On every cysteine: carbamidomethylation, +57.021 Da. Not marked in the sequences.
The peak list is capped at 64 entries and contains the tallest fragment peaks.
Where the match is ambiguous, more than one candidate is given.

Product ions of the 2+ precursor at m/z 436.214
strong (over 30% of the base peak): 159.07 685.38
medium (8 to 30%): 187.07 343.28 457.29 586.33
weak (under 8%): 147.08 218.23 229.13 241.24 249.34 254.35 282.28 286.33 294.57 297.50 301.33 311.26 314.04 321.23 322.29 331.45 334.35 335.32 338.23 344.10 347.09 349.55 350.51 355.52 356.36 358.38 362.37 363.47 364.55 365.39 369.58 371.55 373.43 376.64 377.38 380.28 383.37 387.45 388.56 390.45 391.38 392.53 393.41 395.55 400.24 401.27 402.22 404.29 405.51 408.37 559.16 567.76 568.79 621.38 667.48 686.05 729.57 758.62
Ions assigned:
159.07	a2
187.07	b2
286.33	b3
343.28	y5 2+
457.29	y3
586.33	y4
685.38	y5
Potential peptides:
#1 SVVEYM(ox)K: very high
PTMs: oxidation on M6; Molecular formula: C38H62N8O13S; Calculated mass: 870.4157 Da; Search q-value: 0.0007; Source protein: Protein timeless (tim, P49021); Location: 134-140; Species: Drosophila melanogaster; Precursor neutral mass: 870.413 Da; Order taken from the database: S1-V2, Y5-K7

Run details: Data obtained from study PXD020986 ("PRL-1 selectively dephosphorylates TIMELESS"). The sample originates from Drosophila melanogaster. The sample: strain: S2; material: cells, immunoprecipitated gel band. The protease used was trypsin. Setup: LTQ Orbitrap Elite, CID. Fragments were measured at unit resolution, so match them within 0.5 m/z.